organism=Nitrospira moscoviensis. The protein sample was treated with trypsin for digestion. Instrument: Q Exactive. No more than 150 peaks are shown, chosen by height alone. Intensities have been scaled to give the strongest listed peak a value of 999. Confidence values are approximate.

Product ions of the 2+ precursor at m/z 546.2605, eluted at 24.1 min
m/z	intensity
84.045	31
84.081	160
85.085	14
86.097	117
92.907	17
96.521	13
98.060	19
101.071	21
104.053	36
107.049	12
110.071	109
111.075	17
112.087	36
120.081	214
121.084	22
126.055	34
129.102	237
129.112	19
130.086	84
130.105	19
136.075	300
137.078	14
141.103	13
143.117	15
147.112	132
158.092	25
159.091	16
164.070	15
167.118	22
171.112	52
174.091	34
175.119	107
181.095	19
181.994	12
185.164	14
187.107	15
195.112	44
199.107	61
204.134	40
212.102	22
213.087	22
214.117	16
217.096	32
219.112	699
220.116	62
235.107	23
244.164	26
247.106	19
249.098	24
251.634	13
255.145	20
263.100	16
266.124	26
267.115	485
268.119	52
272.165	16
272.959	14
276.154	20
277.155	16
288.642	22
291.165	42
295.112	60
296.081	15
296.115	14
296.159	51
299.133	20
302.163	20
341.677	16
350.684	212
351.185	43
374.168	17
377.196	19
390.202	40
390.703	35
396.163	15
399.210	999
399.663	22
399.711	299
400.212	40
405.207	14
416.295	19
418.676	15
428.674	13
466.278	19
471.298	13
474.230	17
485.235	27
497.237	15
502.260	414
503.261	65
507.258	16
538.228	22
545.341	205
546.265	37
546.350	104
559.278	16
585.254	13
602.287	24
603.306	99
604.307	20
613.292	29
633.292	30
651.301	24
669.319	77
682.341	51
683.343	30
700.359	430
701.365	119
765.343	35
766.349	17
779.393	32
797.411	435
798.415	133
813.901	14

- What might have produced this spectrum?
  YMPPTPNSGK
Conf.: very high, 99%

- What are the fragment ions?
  [(84.081, "imm. K-NH3"), (85.085, "imm. K-NH3 13C"), (104.053, "imm. M"), (129.102, "y1-H2O"), (130.086, "y1-NH3"), (130.105, "y1-H2O 13C"), (136.075, "imm. Y"), (137.078, "imm. Y 13C"), (147.112, "y1"), (167.118, "internal PP-CO"), (171.112, "internal PT-CO"), (181.095, "internal PT-H2O"), (187.107, "y2-NH3"), (195.112, "internal PP"), (199.107, "internal PT"), (204.134, "y2"), (212.102, "internal PN"), (251.634, "y5^2+"), (267.115, "a2"), (268.119, "a2 13C"), (291.165, "y3"), (295.112, "b2"), (296.115, "b2 13C"), (296.159, "internal PPT"), (299.133, "internal PNS"), (341.677, "y7-H2O^2+"), (350.684, "y7^2+"), (351.185, "y7^2+ 13C"), (390.202, "y8-H2O^2+"), (390.703, "y8-H2O^2+ 13C"), (399.210, "y8^2+"), (399.711, "y8^2+ 13C"), (400.212, "y8^2+ 13C2"), (405.207, "y4"), (485.235, "y5-NH3"), (497.237, "internal PTPNS"), (502.260, "y5"), (503.261, "y5 13C"), (507.258, "internal PPTPN"), (546.265, "parent^2+"), (603.306, "y6"), (604.307, "y6 13C"), (700.359, "y7"), (701.365, "y7 13C"), (797.411, "y8"), (798.415, "y8 13C")]

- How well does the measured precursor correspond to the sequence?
  The mass error is -4.8 ppm, as the calculated m/z is 546.2631.